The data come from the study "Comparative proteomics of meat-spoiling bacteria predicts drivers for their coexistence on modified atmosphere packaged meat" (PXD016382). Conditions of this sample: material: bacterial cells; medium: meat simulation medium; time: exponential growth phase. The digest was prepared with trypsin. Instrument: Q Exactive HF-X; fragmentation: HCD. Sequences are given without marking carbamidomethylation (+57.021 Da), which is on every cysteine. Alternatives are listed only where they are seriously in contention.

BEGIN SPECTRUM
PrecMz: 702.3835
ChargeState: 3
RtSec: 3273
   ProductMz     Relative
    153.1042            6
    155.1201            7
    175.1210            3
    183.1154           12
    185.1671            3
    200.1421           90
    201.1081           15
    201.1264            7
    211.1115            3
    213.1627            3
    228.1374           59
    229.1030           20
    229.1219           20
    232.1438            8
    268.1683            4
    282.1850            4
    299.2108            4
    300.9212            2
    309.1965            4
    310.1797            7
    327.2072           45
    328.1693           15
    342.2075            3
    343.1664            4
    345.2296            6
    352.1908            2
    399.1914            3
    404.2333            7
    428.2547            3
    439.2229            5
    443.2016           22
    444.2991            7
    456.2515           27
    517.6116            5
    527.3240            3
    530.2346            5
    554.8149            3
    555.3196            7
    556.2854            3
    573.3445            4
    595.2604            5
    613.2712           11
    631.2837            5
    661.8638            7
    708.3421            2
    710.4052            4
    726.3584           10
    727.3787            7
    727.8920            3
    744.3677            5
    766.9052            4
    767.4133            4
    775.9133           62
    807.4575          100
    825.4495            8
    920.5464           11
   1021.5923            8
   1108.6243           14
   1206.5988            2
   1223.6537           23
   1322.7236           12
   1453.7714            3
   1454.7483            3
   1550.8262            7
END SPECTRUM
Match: NLVEVPMVDSTIPHEVIGR
Conf.: secure, 99%
PTMs: none; Elemental formula: C92H153N25O29S; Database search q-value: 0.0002; Source protein: Small ribosomal subunit protein uS5 (rpsE, A0A2R7ZUI9); Taxon: Carnobacterium divergens; Precursor neutral mass: 2104.129 Da; Order taken from the database: N1-L2
Ions assigned: {"175.12": "y1", "185.17": "internal-LV-CO", "200.14": "a2", "201.11": "internal-PM-CO", "201.13": "internal-VE-CO", "211.11": "b2-NH3", "213.16": "internal-LV", "228.14": "b2", "229.10": "internal-PM", "229.12": "internal-VE", "232.14": "y2", "299.21": "a3", "309.20": "b3-H2O", "310.18": "b3-NH3", "327.21": "b3", "342.21": "internal-LVE", "345.23": "y3", "404.23": "y7^2", "428.25": "a4", "439.22": "b4-NH3", "443.20": "internal-PMVD", "444.30": "y4", "456.25": "b4", "527.32": "a5", "530.23": "internal-PMVDS", "554.81": "y10^2", "555.32": "b5", "573.34": "y5", "631.28": "internal-PMVDST", "661.86": "y12^2", "710.41": "y6", "766.91": "b14^2", "767.41": "b14^2 M+1", "775.91": "y14^2", "807.46": "y7", "825.45": "y15^2", "920.55": "y8", "1021.59": "y9", "1108.62": "y10", "1223.65": "y11", "1322.72": "y12", "1453.77": "y13", "1550.83": "y14"}